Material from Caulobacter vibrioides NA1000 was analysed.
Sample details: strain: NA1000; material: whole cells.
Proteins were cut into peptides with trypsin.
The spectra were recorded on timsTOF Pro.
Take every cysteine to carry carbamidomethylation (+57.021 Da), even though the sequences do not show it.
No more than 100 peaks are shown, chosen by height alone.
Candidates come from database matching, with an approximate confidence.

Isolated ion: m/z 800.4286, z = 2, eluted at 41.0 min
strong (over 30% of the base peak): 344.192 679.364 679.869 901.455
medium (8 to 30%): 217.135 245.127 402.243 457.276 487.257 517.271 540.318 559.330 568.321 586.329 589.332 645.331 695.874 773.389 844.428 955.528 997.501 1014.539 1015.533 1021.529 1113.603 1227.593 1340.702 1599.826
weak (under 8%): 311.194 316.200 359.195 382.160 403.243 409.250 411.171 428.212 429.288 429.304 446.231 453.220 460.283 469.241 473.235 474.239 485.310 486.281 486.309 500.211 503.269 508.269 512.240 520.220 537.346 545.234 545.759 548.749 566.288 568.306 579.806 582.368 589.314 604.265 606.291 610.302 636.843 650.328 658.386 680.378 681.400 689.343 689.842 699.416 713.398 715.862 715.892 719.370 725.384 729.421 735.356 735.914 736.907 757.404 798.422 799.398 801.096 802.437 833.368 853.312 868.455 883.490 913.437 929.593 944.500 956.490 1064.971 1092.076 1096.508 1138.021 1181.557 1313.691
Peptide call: EIPFVLGAQQDGLGR
Conf.: 99%
Mods: none
Elemental formula: C71H114N20O22
Calculated mass: 1598.8417 Da
Precursor mass error: +0.6 ppm
Share of listed intensity explained: 46%
From protein: Uncharacterized protein (CCNA_03308, A0A0H3CC07)
Protein positions: 212-226
Organism: Caulobacter vibrioides
Measured neutral mass: 1598.843 Da
Identified fragments: 679.364: y13²⁺; 679.869: y13²⁺ M+1; 901.455: y9; 844.428: y8; 645.331: y6; 1014.539: y10; 1113.603: y11; 487.257: b4; 773.389: y7; 586.329: b5; 402.243: y4; 1340.702: y13-NH3; 517.271: y5; 1015.533: y10 M+1; 997.501: y10-NH3; 955.528: b9; 403.243: y4 M+1; 469.241: b4-H2O; 735.914: y14²⁺; 681.400: b6-H2O; 568.306: b5-H2O; 699.416: b6